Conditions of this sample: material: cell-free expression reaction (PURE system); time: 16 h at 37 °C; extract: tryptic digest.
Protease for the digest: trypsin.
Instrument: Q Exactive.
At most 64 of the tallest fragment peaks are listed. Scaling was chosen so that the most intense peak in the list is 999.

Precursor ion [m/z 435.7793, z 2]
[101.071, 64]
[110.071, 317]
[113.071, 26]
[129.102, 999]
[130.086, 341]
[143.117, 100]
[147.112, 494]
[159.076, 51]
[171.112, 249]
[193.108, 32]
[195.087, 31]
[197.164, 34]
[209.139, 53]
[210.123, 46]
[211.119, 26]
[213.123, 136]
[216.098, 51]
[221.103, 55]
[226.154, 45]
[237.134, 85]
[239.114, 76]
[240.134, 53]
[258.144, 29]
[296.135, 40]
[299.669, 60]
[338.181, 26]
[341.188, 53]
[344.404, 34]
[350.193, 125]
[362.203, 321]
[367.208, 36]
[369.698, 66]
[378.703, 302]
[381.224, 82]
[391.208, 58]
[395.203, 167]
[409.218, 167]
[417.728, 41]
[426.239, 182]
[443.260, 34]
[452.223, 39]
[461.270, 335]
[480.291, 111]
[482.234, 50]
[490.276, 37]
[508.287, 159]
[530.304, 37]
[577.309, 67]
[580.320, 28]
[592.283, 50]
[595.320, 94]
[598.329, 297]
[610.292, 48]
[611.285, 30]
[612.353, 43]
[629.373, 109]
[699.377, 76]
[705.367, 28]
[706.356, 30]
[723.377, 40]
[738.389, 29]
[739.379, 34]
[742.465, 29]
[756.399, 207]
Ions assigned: nothing assigned
ID: not identified
Neutral mass: 869.544 Da